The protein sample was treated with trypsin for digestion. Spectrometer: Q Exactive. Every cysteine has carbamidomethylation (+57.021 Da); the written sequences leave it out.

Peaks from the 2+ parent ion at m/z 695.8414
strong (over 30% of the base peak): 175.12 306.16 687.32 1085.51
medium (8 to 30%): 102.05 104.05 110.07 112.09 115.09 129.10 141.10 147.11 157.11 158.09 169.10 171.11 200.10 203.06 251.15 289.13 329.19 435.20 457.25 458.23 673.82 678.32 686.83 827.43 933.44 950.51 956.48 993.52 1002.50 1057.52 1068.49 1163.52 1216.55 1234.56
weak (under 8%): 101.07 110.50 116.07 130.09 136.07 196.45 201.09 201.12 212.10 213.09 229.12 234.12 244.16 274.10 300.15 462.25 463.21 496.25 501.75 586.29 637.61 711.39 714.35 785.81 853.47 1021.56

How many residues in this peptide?
Its length is 11 residues.

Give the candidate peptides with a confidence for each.
RATEQQLEEMR (near certain)

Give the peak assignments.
{"101.07": "imm. Q", "102.05": "imm. E", "104.05": "imm. M", "112.09": "imm. R-NH3", "157.11": "y1-H2O", "158.09": "y1-NH3", "175.12": "y1", "289.13": "y2-NH3", "306.16": "y2", "329.19": "b3", "435.20": "y3", "458.23": "b4", "586.29": "b5", "686.83": "precursor-H2O²⁺", "687.32": "precursor-NH3²⁺", "714.35": "b6", "827.43": "b7", "933.44": "y7", "956.48": "b8", "1057.52": "a9", "1068.49": "b9-NH3", "1085.51": "b9", "1163.52": "y9", "1216.55": "b10", "1234.56": "y10"}